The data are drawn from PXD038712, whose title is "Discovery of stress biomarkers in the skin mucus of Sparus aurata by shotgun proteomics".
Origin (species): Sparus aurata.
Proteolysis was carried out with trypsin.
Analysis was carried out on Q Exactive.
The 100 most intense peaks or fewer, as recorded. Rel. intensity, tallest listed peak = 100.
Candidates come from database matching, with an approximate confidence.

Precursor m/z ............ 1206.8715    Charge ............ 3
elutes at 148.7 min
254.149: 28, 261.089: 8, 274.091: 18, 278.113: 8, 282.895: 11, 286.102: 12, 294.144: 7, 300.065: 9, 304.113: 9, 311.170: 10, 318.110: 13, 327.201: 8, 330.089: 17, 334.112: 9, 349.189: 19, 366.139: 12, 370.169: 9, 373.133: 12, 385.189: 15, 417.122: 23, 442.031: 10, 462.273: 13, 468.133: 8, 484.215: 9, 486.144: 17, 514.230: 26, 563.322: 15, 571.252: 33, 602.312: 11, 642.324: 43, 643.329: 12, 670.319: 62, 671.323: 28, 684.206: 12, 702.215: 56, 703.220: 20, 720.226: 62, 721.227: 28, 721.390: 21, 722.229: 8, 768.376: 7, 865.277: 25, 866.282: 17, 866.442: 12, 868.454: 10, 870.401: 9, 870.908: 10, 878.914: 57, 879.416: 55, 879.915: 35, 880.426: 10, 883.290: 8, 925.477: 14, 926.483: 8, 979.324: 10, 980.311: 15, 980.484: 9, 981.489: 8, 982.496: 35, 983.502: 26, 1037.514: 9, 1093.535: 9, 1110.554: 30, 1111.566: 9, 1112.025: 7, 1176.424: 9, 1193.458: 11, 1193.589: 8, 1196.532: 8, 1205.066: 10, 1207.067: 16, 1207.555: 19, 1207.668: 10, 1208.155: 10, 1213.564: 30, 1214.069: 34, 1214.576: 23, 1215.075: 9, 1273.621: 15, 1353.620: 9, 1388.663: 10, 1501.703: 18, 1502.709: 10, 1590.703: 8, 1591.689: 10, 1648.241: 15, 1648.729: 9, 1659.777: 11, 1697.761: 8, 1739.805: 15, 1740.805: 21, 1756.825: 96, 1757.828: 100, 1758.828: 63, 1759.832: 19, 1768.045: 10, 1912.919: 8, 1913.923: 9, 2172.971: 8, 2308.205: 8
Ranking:
1. C(pyrocam)WSSDTYNPVPGVMEGVPSANNYQGGFGTTLMAK | medium
Ions assigned:
  254.149 VPG internal
  261.089 ME internal
  278.113 YN internal
  286.102 SDT-18 internal
  304.113 SDT internal
  311.170 NPV internal
  318.110 MEG internal
  330.089 b2
  349.189 y3
  370.169 PSAN internal
  385.189 PGVM internal
  417.122 b3
  462.273 y4
  484.215 PSANN internal
  486.144 b4-18
  514.230 PGVME internal
  563.322 y5
  571.252 PGVMEG internal
  702.215 b6-18
  703.220 b6-18 iso1
  720.226 b6
  721.227 b6 iso1
  721.390 y7
  722.229 b6 iso2
  865.277 b7-18
  866.282 b7-18 iso1
  868.454 y8
  870.401 y17-17^2
  870.908 y17-17^2 iso1
  878.914 y17^2
  879.416 y17^2 iso1
  879.915 y17^2 iso2
  883.290 b7
  925.477 y9
  926.483 y9 iso1
  979.324 b8-18
  980.311 b8-17
  982.496 y10
  983.502 y10 iso1
  1093.535 y11-17
  1110.554 y11
  1111.566 y11 iso1
  1176.424 b10-17
  1193.458 b10
  1205.066 y24-17^2
  1213.564 y24^2
  1214.069 y24^2 iso1
  1214.576 y24^2 iso2
  1215.075 y24^2 iso3
  1273.621 y12
  1501.703 y14
  1502.709 y14 iso1
  1659.777 y16
  1739.805 y17-17
  1740.805 y17-17 iso1
  1756.825 y17
  1757.828 y17 iso1
  1758.828 y17 iso2
  1759.832 y17 iso3
  1912.919 y19
  1913.923 y19 iso1
  2172.971 y21